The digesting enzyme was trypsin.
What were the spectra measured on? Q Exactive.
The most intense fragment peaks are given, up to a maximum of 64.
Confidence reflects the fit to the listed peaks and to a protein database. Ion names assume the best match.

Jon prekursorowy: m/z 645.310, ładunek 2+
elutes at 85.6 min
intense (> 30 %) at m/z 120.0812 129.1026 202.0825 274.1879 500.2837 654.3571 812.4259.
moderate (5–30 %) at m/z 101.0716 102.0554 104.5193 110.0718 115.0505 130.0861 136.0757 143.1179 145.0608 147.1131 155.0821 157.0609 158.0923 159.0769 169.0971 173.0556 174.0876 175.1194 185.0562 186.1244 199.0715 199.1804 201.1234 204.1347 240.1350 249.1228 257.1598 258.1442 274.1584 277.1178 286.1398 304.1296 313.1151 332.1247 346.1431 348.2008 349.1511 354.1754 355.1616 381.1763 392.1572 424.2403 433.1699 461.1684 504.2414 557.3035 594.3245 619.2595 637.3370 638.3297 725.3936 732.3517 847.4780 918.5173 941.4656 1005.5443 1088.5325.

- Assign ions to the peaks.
  175.12 y1
274.19 y2
557.30 y5
654.36 y6
725.39 y7
812.43 y8
941.47 y9
1088.53 y10
202.08 b2
349.15 b3
158.09 y1-NH3
257.16 y2-NH3
637.34 y6-NH3
185.06 b2-NH3
332.12 b3-NH3
461.17 b4-NH3
174.09 a2
159.08 int(SA)
169.10 int(AP)
249.12 int(FE-CO)
277.12 int(FE)
286.14 int(ADV)
381.18 int(PPAD)
102.06 immonium E
120.08 immonium F

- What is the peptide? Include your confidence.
  #1 SNFESAPPADVR: 0.99

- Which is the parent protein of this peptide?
  NADPH-dependent 7-cyano-7-deazaguanine reductase (queF, Q7WH69), residues 258 to 269.

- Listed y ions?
  y1, y2, y5, y6, y7, y8, y9 and y10.

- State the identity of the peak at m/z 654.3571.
  What appears at m/z 654.3571 is y6, namely the last 6 residues (PPADVR), charge 1+.

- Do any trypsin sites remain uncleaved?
  There are none.